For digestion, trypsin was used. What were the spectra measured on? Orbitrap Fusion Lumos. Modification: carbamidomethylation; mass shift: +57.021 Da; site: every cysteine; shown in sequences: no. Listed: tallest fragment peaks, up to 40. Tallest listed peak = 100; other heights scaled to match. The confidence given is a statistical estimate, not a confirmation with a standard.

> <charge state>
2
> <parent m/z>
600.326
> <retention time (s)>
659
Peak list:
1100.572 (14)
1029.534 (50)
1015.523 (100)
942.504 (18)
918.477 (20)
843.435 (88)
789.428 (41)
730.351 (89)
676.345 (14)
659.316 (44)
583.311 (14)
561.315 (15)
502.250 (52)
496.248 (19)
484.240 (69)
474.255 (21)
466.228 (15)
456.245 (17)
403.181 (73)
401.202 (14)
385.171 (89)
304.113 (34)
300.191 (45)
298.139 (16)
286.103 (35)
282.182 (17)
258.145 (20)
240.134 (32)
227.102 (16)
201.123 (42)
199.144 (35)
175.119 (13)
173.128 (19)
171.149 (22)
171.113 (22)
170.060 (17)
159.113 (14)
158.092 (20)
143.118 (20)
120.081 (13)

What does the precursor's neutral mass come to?
With 1.00728 as the proton mass, (m/z − 1.00728) × 2 = 1198.637 Da.

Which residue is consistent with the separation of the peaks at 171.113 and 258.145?
Here the gap is 87.032, a match for serine (S) with its residue mass of 87.032.

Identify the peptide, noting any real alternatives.
VASVLAYSFSR
Confidence: 0.99
Not ruled out: nothing close

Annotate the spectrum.
175.12 [y1+], 496.25 [y4+], 659.32 [y5+], 730.35 [y6+], 843.44 [y7+], 942.50 [y8+], 1029.53 [y9+], 1100.57 [y10+], 171.11 [b2+], 258.15 [b3+], 158.09 [y1-NH3+], 240.13 [b3-H2O+], 143.12 [a2+], 282.18 [SVL-H2O internal], 300.19 [SVL internal], 120.08 [imm(F)]

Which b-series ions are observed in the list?
b2 and b3.

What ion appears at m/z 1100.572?
Peak at m/z 1100.572, assigned y10+: the last 10 residues (ASVLAYSFSR), charge 1+.

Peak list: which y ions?
y1, y4, y5, y6, y7, y8, y9 and y10.

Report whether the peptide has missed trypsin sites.
There are none.